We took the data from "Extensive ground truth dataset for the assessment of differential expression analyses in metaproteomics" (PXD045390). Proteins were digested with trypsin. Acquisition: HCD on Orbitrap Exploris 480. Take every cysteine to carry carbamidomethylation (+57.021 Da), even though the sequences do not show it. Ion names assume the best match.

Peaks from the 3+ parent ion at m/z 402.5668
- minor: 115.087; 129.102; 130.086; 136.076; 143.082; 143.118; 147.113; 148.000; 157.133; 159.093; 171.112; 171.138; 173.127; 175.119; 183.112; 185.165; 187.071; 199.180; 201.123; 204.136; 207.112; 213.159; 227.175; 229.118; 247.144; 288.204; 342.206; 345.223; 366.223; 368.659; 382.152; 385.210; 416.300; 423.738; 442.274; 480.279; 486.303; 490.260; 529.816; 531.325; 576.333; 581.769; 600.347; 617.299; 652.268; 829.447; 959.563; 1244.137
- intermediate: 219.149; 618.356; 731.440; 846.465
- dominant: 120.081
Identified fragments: 147.113 y1 +K, 416.300 y3 +RL, 531.325 y4 +D, 618.356 y5 +S, 731.440 y6 +L, 366.223 y6^2, 846.465 y7 +D, 423.738 y7^2, 480.279 y8^2 +L, 529.816 y9^2 +V, 247.144 b2 +FV, 129.102 y1-18, 130.086 y1-17, 600.347 y5-18, 829.447 y7-17, 219.149 a2, 173.127 internal LS-28, 183.112 internal LS-18, 185.165 internal VL-28, 201.123 internal LS, 213.159 internal VL, 229.118 internal LD, 120.081 immonium F
Rank 1: FVLDLSDRLK (confidence 99%)
Molecular formula: C55H92N14O16
Share of listed intensity explained: 77%
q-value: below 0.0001
Observed mass: 1204.679 Da
Order not shown by the fragments: R8-L9